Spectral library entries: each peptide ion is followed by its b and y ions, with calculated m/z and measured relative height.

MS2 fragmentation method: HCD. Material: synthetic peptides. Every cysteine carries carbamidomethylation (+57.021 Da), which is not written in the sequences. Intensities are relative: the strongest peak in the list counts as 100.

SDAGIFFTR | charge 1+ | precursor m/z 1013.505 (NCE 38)
175.119 (47) <y1> | 203.066 (14) <b2> | 274.103 (17) <b3> | 276.167 (9) <y2> | 331.125 (87) <b4> | 423.235 (9) <y3>
444.209 (22) <b5> | 570.303 (9) <y4> | 591.277 (5) <b6> | 683.388 (3) <y5> | 740.409 (4) <y6> | 811.446 (100) <y7>
926.473 (2) <y8>

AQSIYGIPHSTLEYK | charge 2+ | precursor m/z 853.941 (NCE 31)
147.113 (6) <y1> | 200.103 (33) <b2> | 287.135 (22) <b3> | 310.176 (12) <y2> | 400.219 (4) <b4> | 487.751 (7) <y8^2>
620.304 (4) <b6> | 653.350 (5) <y5> | 654.335 (4) <y11^2> | 740.383 (9) <y6> | 754.393 (4) <y13^2> | 877.441 (5) <y7>
974.494 (100) <y8> | 1087.578 (5) <y9> | 1144.600 (25) <y10> | 1307.663 (37) <y11> | 1397.706 (4) <b13> | 1420.747 (4) <y12>
1507.779 (9) <y13>

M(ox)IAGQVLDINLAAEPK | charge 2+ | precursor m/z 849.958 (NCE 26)
147.113 (7) <y1> | 244.166 (41) <y2> | 261.127 (72) <b2> | 332.164 (68) <b3> | 373.208 (8) <y3> | 389.185 (11) <b4>
444.245 (12) <y4> | 515.282 (15) <y5> | 517.244 (21) <b5> | 616.312 (33) <b6> | 628.366 (9) <y6> | 719.899 (5) <y14^2>
729.396 (9) <b7> | 742.409 (23) <y7> | 844.423 (9) <b8> | 855.493 (17) <y8> | 957.507 (6) <b9> | 970.520 (50) <y9>
1071.550 (3) <b10> | 1083.604 (100) <y10> | 1182.673 (55) <y11> | 1184.634 (5) <b11> | 1255.672 (4) <b12> | 1310.731 (17) <y12>
1367.753 (64) <y13> | 1438.790 (44) <y14> | 1455.751 (5) <b14>

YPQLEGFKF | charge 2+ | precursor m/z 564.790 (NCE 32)
166.086 (23) <y1> | 261.123 (13) <b2> | 294.181 (32) <y2> | 389.182 (11) <b3> | 441.250 (4) <y3> | 483.258 (100) <y8^2>
498.271 (15) <y4> | 627.314 (22) <y5> | 631.309 (4) <b5> | 688.330 (7) <b6> | 740.398 (35) <y6> | 835.398 (8) <b7>
868.456 (25) <y7> | 963.493 (4) <b8> | 965.509 (29) <y8>

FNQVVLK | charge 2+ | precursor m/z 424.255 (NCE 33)
147.113 (100) <y1> | 260.197 (98) <y2> | 262.119 (35) <b2> | 359.265 (84) <y3> | 390.177 (26) <b3> | 458.334 (45) <y4>
489.246 (11) <b4> | 586.392 (39) <y5> | 588.314 (3) <b5> | 700.435 (80) <y6>

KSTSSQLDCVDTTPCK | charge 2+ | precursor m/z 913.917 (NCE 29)
147.113 (5) <y1> | 216.134 (4) <b2> | 307.143 (11) <y2> | 404.196 (100) <y3> | 505.244 (8) <y4> | 606.292 (15) <y5>
619.305 (6) <b6> | 721.319 (11) <y6> | 732.389 (6) <b7> | 820.387 (4) <y7> | 847.416 (11) <b8> | 980.418 (11) <y8>
1007.446 (4) <b9> | 1095.445 (14) <y9> | 1106.515 (4) <b10> | 1208.529 (10) <y10> | 1221.542 (13) <b11> | 1336.587 (7) <y11>
1423.637 (25) <b13> | 1510.651 (4) <y13> | 1611.699 (4) <y14> | 1698.731 (7) <y15>

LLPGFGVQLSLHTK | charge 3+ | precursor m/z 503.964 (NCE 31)
147.113 (3) <y1> | 227.175 (24) <b2> | 248.160 (13) <y2> | 293.171 (3) <y5^2> | 349.713 (3) <y6^2> | 385.219 (13) <y3>
413.743 (2) <y7^2> | 463.277 (1) <y8^2> | 491.788 (3) <y9^2> | 498.303 (8) <y4> | 565.322 (8) <y10^2> | 585.340 (38) <b6>
593.833 (8) <y11^2> | 642.359 (100) <y12^2> | 698.420 (27) <y6> | 698.901 (2) <y13^2> | 826.478 (16) <y7> | 925.547 (4) <y8>
982.568 (12) <y9> | 1129.636 (4) <y10> | 1186.658 (6) <y11>

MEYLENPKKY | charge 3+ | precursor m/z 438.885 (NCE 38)
182.081 (31) <y1> | 261.090 (49) <b2> | 268.166 (7) <y4^2> | 310.176 (90) <y2> | 325.187 (7) <y5^2> | 424.154 (12) <b3>
438.271 (28) <y3> | 446.250 (15) <y7^2> | 527.782 (6) <y8^2> | 535.324 (100) <y4> | 649.367 (32) <y5> | 778.409 (40) <y6>
891.493 (36) <y7> | 1054.557 (6) <y8>

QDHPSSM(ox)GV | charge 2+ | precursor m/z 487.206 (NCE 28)
118.086 (36) <y1> | 175.108 (100) <y2> | 322.143 (20) <y3> | 381.152 (23) <b3> | 400.156 (16) <b7^2> | 428.666 (32) <b8^2>
478.204 (26) <b4> | 652.269 (14) <b6> | 799.304 (50) <b7> | 856.325 (46) <b8>

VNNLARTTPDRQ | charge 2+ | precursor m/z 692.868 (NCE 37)
147.076 (14) <y1> | 214.119 (52) <b2> | 303.178 (100) <y2> | 328.162 (48) <b3> | 441.246 (10) <b4> | 472.749 (3) <y8^2>
515.257 (28) <y4> | 529.291 (7) <y9^2> | 586.313 (7) <y10^2> | 616.305 (17) <y5> | 619.834 (59) <b11^2> | 643.334 (3) <y11^2>
668.384 (14) <b6> | 717.353 (38) <y6> | 769.432 (7) <b7> | 870.479 (24) <b8> | 1082.559 (100) <b10>

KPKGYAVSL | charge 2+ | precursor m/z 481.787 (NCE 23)
132.102 (14) <y1> | 219.134 (84) <y2> | 226.155 (6) <b2> | 318.202 (4) <y3> | 354.250 (2) <b3> | 372.724 (14) <b7^2>
416.240 (36) <b8^2> | 574.335 (3) <b5> | 645.372 (12) <b6> | 737.419 (6) <y7> | 744.440 (100) <b7> | 831.472 (21) <b8>
834.472 (14) <y8>

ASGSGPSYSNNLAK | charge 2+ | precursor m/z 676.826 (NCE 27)
147.113 (15) <y1> | 159.076 (16) <b2> | 216.098 (7) <b3> | 218.150 (26) <y2> | 303.130 (22) <b4> | 331.234 (6) <y3>
360.151 (22) <b5> | 445.277 (6) <y4> | 457.204 (2) <b6> | 497.254 (86) <y9^2> | 525.764 (51) <y10^2> | 544.236 (3) <b7>
559.320 (13) <y5> | 569.280 (18) <y11^2> | 597.791 (40) <y12^2> | 641.307 (23) <y13^2> | 646.352 (67) <y6> | 707.299 (4) <b8>
794.332 (1) <b9> | 809.415 (35) <y7> | 896.447 (23) <y8> | 993.500 (100) <y9> | 1022.417 (2) <b11> | 1050.521 (67) <y10>
1135.501 (5) <b12> | 1137.553 (12) <y11> | 1194.575 (14) <y12> | 1206.539 (3) <b13> | 1281.607 (1) <y13>

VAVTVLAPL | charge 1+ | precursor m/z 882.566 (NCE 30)
132.102 (3) <y1> | 171.113 (19) <b2> | 229.155 (70) <y2> | 270.181 (17) <b3> | 300.192 (26) <y3> | 371.229 (100) <b4>
413.276 (19) <y4> | 470.297 (46) <b5> | 583.381 (35) <b6> | 654.419 (17) <b7>